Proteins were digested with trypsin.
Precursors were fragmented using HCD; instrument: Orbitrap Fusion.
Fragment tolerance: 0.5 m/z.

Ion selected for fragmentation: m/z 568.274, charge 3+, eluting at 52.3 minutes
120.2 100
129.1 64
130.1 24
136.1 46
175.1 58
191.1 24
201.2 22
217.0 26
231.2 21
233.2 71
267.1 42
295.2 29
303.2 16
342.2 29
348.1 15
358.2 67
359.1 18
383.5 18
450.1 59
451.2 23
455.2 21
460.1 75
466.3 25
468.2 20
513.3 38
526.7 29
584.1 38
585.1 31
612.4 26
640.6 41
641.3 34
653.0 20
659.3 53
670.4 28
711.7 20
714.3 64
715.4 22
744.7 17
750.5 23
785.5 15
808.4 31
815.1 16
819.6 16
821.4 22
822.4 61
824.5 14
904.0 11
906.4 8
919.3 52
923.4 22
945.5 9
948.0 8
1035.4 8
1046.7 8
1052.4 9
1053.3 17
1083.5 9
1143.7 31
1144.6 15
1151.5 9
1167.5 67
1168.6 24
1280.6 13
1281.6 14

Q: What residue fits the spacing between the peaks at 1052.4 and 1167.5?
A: Delta = 115.1; match: aspartate (D) (residue mass 115.0).

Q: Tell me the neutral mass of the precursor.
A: The expression (m/z − 1.00728) × 3 evaluates to 1701.800 Da.

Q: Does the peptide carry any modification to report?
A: None.

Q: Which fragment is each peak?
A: [(175.1, "y1 +R"), (303.2, "y2 +K"), (466.3, "y3 +Y"), (808.4, "y6 +ENV"), (923.4, "y7 +D"), (1052.4, "y8 +E"), (526.7, "y8(2+)"), (1167.5, "y9 +D"), (584.1, "y9(2+)"), (1280.6, "y10 +L"), (640.6, "y10(2+)"), (714.3, "y11(2+) +F"), (129.1, "b2 +GA"), (906.4, "y7-NH3"), (1035.4, "y8-NH3"), (120.2, "immonium F"), (136.1, "immonium Y"), (1168.6, "y9+i")]

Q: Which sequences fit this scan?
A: GAFFLDEDENVYKR
How sure: 99%

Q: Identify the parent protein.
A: Mfap1-prov protein (mfap1.L, Q7ZY03), residues 347 to 360.

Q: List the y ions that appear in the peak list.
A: y1, y2, y3, y6, y7, y8, y9, y10 and y11.